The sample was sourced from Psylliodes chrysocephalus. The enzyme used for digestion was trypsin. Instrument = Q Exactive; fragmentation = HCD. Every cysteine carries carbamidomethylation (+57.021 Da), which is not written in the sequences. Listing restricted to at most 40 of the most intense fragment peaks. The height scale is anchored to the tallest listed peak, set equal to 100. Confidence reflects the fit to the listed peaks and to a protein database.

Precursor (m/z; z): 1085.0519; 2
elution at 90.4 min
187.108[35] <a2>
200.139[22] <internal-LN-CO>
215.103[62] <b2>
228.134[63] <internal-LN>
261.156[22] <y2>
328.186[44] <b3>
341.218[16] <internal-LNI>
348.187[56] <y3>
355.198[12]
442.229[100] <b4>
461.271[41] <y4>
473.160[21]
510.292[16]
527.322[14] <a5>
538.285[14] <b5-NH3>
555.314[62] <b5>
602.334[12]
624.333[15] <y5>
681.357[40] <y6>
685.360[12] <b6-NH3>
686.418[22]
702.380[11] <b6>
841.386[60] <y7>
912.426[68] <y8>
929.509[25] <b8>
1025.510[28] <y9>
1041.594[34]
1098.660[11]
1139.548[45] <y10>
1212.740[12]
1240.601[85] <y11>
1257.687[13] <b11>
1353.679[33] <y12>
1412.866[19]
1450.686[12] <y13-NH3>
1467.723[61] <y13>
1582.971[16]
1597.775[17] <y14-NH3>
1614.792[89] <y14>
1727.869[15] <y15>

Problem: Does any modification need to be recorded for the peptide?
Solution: No modifications to list.

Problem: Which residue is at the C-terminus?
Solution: Lysine (K).

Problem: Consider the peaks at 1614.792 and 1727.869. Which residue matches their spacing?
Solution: The spacing comes out at 113.077. That corresponds to leucine or isoleucine (L/I), residue mass 113.084.

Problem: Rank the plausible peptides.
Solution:
* DVLNIFNLTNLACGYLSNK, near certain, 99%

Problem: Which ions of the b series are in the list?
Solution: b2, b3, b4, b5, b6, b8 and b11.

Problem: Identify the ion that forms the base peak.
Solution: What appears at m/z 442.229 is b4, namely the first 4 residues (DVLN), charge 1+.

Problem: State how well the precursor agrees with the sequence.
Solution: The computed m/z is 1085.0541; the error is therefore -2.0 ppm.